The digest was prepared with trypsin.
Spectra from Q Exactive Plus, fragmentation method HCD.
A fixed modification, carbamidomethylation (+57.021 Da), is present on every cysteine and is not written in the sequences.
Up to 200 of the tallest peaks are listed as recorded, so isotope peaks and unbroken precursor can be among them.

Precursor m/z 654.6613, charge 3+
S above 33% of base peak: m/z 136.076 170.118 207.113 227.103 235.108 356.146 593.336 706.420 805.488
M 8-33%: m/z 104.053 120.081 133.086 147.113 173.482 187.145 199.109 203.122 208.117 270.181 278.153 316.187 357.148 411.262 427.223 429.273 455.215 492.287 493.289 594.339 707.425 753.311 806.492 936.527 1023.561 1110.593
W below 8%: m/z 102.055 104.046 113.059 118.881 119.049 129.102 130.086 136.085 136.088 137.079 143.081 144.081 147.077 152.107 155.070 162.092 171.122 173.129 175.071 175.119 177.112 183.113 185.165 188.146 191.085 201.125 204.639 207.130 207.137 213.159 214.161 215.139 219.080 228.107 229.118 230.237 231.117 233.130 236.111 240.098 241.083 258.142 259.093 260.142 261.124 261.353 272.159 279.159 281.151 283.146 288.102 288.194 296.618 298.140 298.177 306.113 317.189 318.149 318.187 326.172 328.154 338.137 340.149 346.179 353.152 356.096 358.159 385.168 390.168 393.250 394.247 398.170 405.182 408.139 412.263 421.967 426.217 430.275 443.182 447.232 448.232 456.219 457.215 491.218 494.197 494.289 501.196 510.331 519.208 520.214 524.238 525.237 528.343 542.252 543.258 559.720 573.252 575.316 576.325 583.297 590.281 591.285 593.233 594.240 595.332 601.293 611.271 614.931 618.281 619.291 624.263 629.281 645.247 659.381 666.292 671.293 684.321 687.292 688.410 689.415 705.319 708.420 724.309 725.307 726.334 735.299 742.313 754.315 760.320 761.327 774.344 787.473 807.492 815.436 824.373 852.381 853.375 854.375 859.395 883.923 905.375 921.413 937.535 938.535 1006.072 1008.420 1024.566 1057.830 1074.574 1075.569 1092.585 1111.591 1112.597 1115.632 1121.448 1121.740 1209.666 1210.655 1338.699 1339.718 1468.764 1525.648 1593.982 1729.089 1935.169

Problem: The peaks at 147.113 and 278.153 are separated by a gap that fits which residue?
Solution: Gap 131.040: methionine (M), residue mass 131.040.

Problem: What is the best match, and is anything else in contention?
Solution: SFYPEEVSSMVLTK[hydroxyisobutyryl]MK
Match confidence: 90%

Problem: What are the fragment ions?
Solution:
207.113  a2
356.146  int(PEE)
706.420  y5
136.076  immonium Y
593.336  y4
805.488  y6
227.103  int(PE)
235.108  b2
492.287  y3
707.425  y5 isotope
455.215  int(PEEV)
104.053  immonium M
278.153  y2
594.339  y4 isotope
187.145  int(LT-CO)
806.492  y6 isotope
411.262  int(LTK[hydroxyisobutyryl]-H2O)
199.109  int(PE-CO)
316.187  int(TK[hydroxyisobutyryl])
357.148  int(PEE) isotope
1110.593  y9
120.081  immonium F
753.311  b6
208.117  a2 isotope
147.113  y1
936.527  y7
429.273  int(LTK[hydroxyisobutyryl])
1023.561  y8
493.289  y3 isotope
203.122  int(MV-CO)
1111.591  y9 isotope
129.102  y1-H2O
519.208  int(YPEE)
447.232  int(TK[hydroxyisobutyryl]M)
137.079  immonium Y isotope
688.410  y5-H2O
219.080  int(SM)
191.085  int(SM-CO)
236.111  b2 isotope
398.170  b3
1024.566  y8 isotope
807.492  y6 2nd isotope
412.263  int(LTK[hydroxyisobutyryl]-H2O) isotope
1112.597  y9 2nd isotope
456.219  int(PEEV) isotope
754.315  b6 isotope
937.535  y7 isotope
185.165  int(VL-CO)
358.159  int(EEV)
233.130  int(YP-CO)
346.179  int(K[hydroxyisobutyryl]M)
288.102  int(SSM-H2O)
213.159  int(VL)
629.281  int(PEEVSS)
298.177  int(TK[hydroxyisobutyryl]-H2O)
102.055  immonium E
735.299  b6-H2O
130.086  y1-NH3
261.124  int(YP)
390.168  int(YPE)
1209.666  y10
259.093  int(EE)
228.107  int(PE) isotope
852.381  b7
317.189  int(TK[hydroxyisobutyryl]) isotope
689.415  y5-H2O isotope
787.473  y6-H2O
279.159  y2 isotope
241.083  int(EE-H2O)
1092.585  y9-H2O
215.139  int(LT)
1338.699  y11
201.125  int(EV-CO)
231.117  int(MV)
405.182  int(VSSM)
528.343  int(VLTK[hydroxyisobutyryl])
318.149  int(SMV)
448.232  int(TK[hydroxyisobutyryl]M) isotope
624.263  b5
288.194  int(TK[hydroxyisobutyryl]-CO)
229.118  int(EV)
494.289  y3 2nd isotope
938.535  y7 2nd isotope
338.137  int(PEE-H2O)
260.142  y2-H2O
318.187  int(K[hydroxyisobutyryl]M-CO)
340.149  int(EEV-H2O)
520.214  int(YPEE) isotope
430.275  int(LTK[hydroxyisobutyryl]) isotope
175.071  int(SS)
306.113  int(SSM)
214.161  int(VL) isotope
188.146  int(LT-CO) isotope
147.077  int(SS-CO)

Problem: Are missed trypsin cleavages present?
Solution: No.

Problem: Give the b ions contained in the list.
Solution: b2, b3, b5, b6 and b7.